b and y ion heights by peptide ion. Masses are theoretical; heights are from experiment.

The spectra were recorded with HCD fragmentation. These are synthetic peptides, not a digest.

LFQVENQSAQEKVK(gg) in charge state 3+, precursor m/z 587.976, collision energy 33
BEGIN PEAKS
mz:131.081 ab:40 y1^2
mz:261.156 ab:1000 y1
mz:360.224 ab:380 y2
mz:373.214 ab:40 y5^2
mz:389.218 ab:580 b3
mz:408.732 ab:20 y6^2
mz:452.248 ab:10 y7^2
mz:488.319 ab:350 y3
mz:516.278 ab:30 y8^2
mz:573.299 ab:80 y9^2
mz:617.362 ab:360 y4
mz:687.355 ab:20 y11^2
mz:731.372 ab:40 b6
mz:745.420 ab:240 y5
mz:751.384 ab:10 y12^2
mz:816.457 ab:280 y6
mz:824.918 ab:20 y13^2
mz:859.431 ab:30 b7
mz:903.489 ab:240 y7
mz:1031.548 ab:30 y8
mz:1145.591 ab:40 y9
mz:1274.634 ab:40 y10
mz:1373.702 ab:10 y11
END PEAKS

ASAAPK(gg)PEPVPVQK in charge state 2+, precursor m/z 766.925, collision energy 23
BEGIN PEAKS
mz:147.113 ab:20 y1
mz:230.114 ab:50 b3
mz:275.171 ab:20 y2
mz:301.151 ab:120 b4
mz:471.293 ab:160 y4
mz:616.854 ab:1000 y10^2
mz:640.341 ab:140 b6
mz:652.372 ab:230 y11^2
mz:667.414 ab:40 y6
mz:687.891 ab:40 y12^2
mz:693.872 ab:10 b13^2
mz:866.437 ab:20 b8
mz:893.509 ab:260 y8
mz:1062.558 ab:110 b10
mz:1135.647 ab:20 y9
mz:1232.700 ab:270 y10
mz:1258.679 ab:20 b12
mz:1386.738 ab:10 b13
END PEAKS

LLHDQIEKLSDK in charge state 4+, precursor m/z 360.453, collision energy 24
BEGIN PEAKS
mz:147.113 ab:200 y1
mz:182.621 ab:10 b3^2
mz:227.175 ab:30 b2
mz:240.134 ab:120 b4^2
mz:262.140 ab:60 y2
mz:295.679 ab:30 y5^2
mz:349.172 ab:200 y3
mz:360.200 ab:190 y6^2
mz:360.706 ab:170 b6^2
mz:364.234 ab:40 b3
mz:404.879 ab:520 y10^3
mz:416.742 ab:70 y7^2
mz:431.566 ab:30 b11^3
mz:442.574 ab:1000 y11^3
mz:462.256 ab:210 y4
mz:479.261 ab:50 b4
mz:480.772 ab:40 y8^2
mz:489.274 ab:40 b8^2
mz:538.285 ab:230 y9^2
mz:590.351 ab:100 y5
mz:606.815 ab:260 y10^2
mz:607.320 ab:290 b5
mz:719.393 ab:90 y6
mz:720.404 ab:50 b6
mz:832.477 ab:40 y7
END PEAKS

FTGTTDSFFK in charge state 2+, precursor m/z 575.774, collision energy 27
BEGIN PEAKS
mz:147.113 ab:67 y1
mz:249.123 ab:520 b2
mz:294.181 ab:80 y2
mz:306.145 ab:13 b3
mz:407.193 ab:13 b4
mz:441.250 ab:27 y3
mz:528.282 ab:93 y4
mz:643.309 ab:80 y5
mz:744.356 ab:120 y6
mz:845.404 ab:53 y7
mz:902.425 ab:1000 y8
mz:1003.473 ab:107 y9
END PEAKS

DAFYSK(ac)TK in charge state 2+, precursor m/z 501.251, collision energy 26
BEGIN PEAKS
mz:147.113 ab:20 y1
mz:187.071 ab:280 b2
mz:248.160 ab:60 y2
mz:334.140 ab:190 b3
mz:334.684 ab:20 y5^2
mz:408.219 ab:240 y6^2
mz:418.266 ab:90 y3
mz:497.203 ab:10 b4
mz:505.298 ab:680 y4
mz:668.361 ab:1000 y5
mz:815.430 ab:570 y6
END PEAKS

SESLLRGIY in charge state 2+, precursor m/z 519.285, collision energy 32
BEGIN PEAKS
mz:182.081 ab:190 y1
mz:217.082 ab:340 b2
mz:304.114 ab:80 b3
mz:508.288 ab:100 y4
mz:621.372 ab:290 y5
mz:686.383 ab:40 b6
mz:734.456 ab:170 y6
mz:743.405 ab:110 b7
mz:821.488 ab:1000 y7
mz:856.489 ab:130 b8
mz:950.531 ab:20 y8
END PEAKS

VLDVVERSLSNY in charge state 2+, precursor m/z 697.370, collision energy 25
BEGIN PEAKS
mz:182.081 ab:160 y1
mz:213.160 ab:690 b2
mz:296.124 ab:350 y2
mz:328.187 ab:1000 b3
mz:383.156 ab:340 y3
mz:427.255 ab:460 b4
mz:449.753 ab:30 b8^2
mz:484.246 ab:10 y8^2
mz:496.240 ab:30 y4
mz:506.295 ab:40 b9^2
mz:526.324 ab:130 b5
mz:533.780 ab:10 y9^2
mz:549.811 ab:50 b10^2
mz:583.272 ab:40 y5
mz:591.293 ab:10 y10^2
mz:606.833 ab:70 b11^2
mz:647.836 ab:40 y11^2
mz:655.366 ab:30 b6
mz:739.373 ab:180 y6
mz:811.467 ab:120 b7
mz:868.416 ab:460 y7
mz:898.499 ab:90 b8
mz:967.484 ab:670 y8
mz:1011.583 ab:480 b9
mz:1066.553 ab:220 y9
mz:1098.615 ab:300 b10
mz:1181.580 ab:850 y10
mz:1212.658 ab:110 b11
mz:1294.664 ab:60 y11
END PEAKS

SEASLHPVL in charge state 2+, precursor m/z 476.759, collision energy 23
BEGIN PEAKS
mz:132.102 ab:60 y1
mz:217.082 ab:720 b2
mz:288.119 ab:100 b3
mz:328.223 ab:100 y3
mz:368.721 ab:20 y7^2
mz:375.151 ab:20 b4
mz:411.211 ab:40 b8^2
mz:433.243 ab:20 y8^2
mz:465.282 ab:50 y4
mz:578.366 ab:50 y5
mz:625.294 ab:40 b6
mz:665.398 ab:230 y6
mz:736.435 ab:1000 y7
mz:821.415 ab:60 b8
mz:865.478 ab:20 y8
END PEAKS

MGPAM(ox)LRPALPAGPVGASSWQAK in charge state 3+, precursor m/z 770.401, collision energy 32
BEGIN PEAKS
mz:147.113 ab:110 y1
mz:189.069 ab:40 b2
mz:218.150 ab:130 y2
mz:286.122 ab:60 b3
mz:346.208 ab:50 y3
mz:387.193 ab:40 b7^2
mz:471.238 ab:100 b9^2
mz:504.194 ab:30 b5
mz:515.769 ab:290 y10^2
mz:527.780 ab:190 b10^2
mz:532.288 ab:100 y4
mz:544.280 ab:120 y11^2
mz:576.307 ab:80 b11^2
mz:611.825 ab:80 b12^2
mz:617.279 ab:50 b6
mz:619.320 ab:160 y5
mz:628.325 ab:350 y13^2
mz:640.336 ab:190 b13^2
mz:688.862 ab:40 b14^2
mz:706.352 ab:300 y6
mz:738.397 ab:70 b15^2
mz:773.380 ab:70 b7
mz:777.389 ab:160 y7
mz:834.410 ab:1000 y8
mz:846.963 ab:50 y17^2
mz:903.505 ab:50 y18^2
mz:933.479 ab:260 y9
mz:941.470 ab:140 b9
mz:977.022 ab:50 y19^2
mz:1030.532 ab:310 y10
mz:1054.554 ab:640 b10
mz:1087.553 ab:350 y11
mz:1089.578 ab:130 y22^2
mz:1158.590 ab:210 y12
mz:1222.644 ab:150 b12
mz:1255.643 ab:150 y13
mz:1279.665 ab:270 b13
END PEAKS

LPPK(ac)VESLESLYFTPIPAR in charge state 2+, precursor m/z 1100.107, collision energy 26
BEGIN PEAKS
mz:211.144 ab:80 b2
mz:343.209 ab:80 y3
mz:478.302 ab:30 b4
mz:553.346 ab:110 y5
mz:577.371 ab:120 b5
mz:654.393 ab:70 y6
mz:706.413 ab:30 b6
mz:801.462 ab:30 y7
mz:906.529 ab:30 b8
mz:964.525 ab:130 y8
mz:995.038 ab:260 y17^2
mz:1035.572 ab:20 b9
mz:1043.565 ab:1000 y18^2
mz:1077.609 ab:60 y9
mz:1164.641 ab:40 y10
mz:1293.684 ab:110 y11
mz:1406.768 ab:30 y12
mz:1493.800 ab:60 y13
mz:1622.842 ab:130 y14
mz:1721.911 ab:30 y15
mz:1989.069 ab:110 y17
END PEAKS

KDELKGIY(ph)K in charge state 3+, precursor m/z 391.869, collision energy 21
BEGIN PEAKS
mz:147.113 ab:20 y1
mz:244.129 ab:40 b2
mz:252.117 ab:10 y3^2
mz:280.628 ab:100 y4^2
mz:307.679 ab:30 b5^2
mz:344.675 ab:90 y5^2
mz:373.172 ab:90 b3
mz:390.142 ab:220 y2
mz:392.732 ab:10 b7^2
mz:401.217 ab:390 y6^2
mz:465.738 ab:90 y7^2
mz:486.256 ab:110 b4
mz:503.227 ab:60 y3
mz:514.247 ab:50 b8^2
mz:523.252 ab:1000 y8^2
mz:560.248 ab:700 y4
mz:614.351 ab:50 b5
mz:688.343 ab:60 y5
END PEAKS